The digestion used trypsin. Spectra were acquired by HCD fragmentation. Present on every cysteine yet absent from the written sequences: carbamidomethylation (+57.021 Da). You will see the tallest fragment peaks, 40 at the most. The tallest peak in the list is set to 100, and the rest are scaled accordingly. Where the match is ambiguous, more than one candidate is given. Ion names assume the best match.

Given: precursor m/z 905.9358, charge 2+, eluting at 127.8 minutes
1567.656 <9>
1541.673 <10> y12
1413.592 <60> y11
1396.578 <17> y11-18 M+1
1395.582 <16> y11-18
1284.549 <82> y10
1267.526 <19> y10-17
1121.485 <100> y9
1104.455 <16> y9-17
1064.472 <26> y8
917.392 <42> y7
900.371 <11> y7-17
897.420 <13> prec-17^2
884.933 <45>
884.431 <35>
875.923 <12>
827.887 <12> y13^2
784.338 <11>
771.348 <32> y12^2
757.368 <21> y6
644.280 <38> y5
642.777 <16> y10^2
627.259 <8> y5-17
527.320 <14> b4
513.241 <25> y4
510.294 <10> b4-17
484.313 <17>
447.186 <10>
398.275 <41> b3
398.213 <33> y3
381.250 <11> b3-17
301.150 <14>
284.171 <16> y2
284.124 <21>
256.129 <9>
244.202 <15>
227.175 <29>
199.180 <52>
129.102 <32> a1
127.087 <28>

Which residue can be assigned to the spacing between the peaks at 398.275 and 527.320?
The residue matching the gap of 129.045 is glutamate (E), residue mass 129.043.

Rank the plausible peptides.
[Carbamyl]-LLKEYGFCIMDNHK [very high]

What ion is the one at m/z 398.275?
It is b3 at m/z 398.275: the first 3 residues (LLK), charge 1+.

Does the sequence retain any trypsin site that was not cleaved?
The sequence shows 1: after K3.